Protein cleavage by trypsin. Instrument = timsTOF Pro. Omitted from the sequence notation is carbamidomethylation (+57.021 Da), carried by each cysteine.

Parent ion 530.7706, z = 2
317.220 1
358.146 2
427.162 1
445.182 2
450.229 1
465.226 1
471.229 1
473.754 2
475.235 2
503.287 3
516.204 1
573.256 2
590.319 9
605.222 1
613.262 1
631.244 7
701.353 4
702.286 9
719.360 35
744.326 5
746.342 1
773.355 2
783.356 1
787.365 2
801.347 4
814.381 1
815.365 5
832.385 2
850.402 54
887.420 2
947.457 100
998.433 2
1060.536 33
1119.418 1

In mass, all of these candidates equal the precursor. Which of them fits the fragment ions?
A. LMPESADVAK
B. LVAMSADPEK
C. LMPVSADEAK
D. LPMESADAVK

Selected: D, LPMESADAVK. Matched b and y ions by option: 7 for A, 1 for B, 2 for C and 9 for D.

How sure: near certain
What each peak is: 317.220 y3; 358.146 int PME; 465.226 y9-H2O^2; 471.229 b4; 503.287 y5; 590.319 y6; 631.244 int PMESAD; 701.353 y7-H2O; 719.360 y7; 744.326 b7; 787.365 a8; 815.365 b8; 832.385 y8-H2O; 850.402 y8; 947.457 y9; 1060.536 prec